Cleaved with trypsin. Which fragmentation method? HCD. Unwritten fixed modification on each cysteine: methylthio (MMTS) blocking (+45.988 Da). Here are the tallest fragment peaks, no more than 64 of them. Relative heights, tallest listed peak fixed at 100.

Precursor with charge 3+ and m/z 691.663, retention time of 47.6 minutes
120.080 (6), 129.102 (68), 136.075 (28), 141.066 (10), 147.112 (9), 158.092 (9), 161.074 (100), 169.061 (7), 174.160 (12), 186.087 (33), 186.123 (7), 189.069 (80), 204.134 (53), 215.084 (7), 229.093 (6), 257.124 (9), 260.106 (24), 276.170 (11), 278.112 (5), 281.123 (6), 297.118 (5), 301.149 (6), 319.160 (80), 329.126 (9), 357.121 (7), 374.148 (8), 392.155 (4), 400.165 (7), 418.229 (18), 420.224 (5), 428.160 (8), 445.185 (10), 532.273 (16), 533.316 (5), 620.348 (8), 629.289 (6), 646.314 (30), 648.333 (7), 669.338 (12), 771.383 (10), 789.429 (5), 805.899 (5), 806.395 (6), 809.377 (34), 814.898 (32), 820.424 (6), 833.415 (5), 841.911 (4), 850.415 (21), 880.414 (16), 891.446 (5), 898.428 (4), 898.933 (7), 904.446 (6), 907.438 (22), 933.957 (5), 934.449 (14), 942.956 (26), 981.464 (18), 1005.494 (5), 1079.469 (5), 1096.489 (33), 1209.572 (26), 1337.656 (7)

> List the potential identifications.
GMANASGFKIDTAYNNVN[Deamidated]GK, 0.99

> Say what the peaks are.
* 120.08 = imm F
* 129.10 = y1-H2O
* 136.08 = imm Y
* 147.11 = y1
* 158.09 = AN-CO internal
* 161.07 = a2
* 186.09 = AN internal
* 186.12 = y2-H2O
* 189.07 = b2
* 204.13 = y2
* 229.09 = NN internal
* 257.12 = ANA internal
* 260.11 = b3
* 276.17 = FK internal
* 278.11 = YN internal
* 301.15 = y3-H2O
* 319.16 = y3
* 357.12 = b4-NH3
* 374.15 = b4
* 392.16 = YNN internal
* 418.23 = y4
* 420.22 = SGFK internal
* 428.16 = b5-NH3
* 445.19 = b5
* 532.27 = y5
* 629.29 = y6-NH3
* 646.31 = y6
* 669.34 = y12++
* 771.38 = y14++
* 805.90 = y15-H2O++
* 806.40 = y15-H2O++ 13C
* 809.38 = y7
* 814.90 = y15++
* 850.42 = y16++
* 880.41 = y8
* 898.43 = y17-H2O++
* 898.93 = y17-H2O++ 13C
* 907.44 = y17++
* 933.96 = y18-H2O++
* 934.45 = y18-NH3++
* 942.96 = y18++
* 981.46 = y9
* 1079.47 = y10-NH3
* 1096.49 = y10
* 1209.57 = y11
* 1337.66 = y12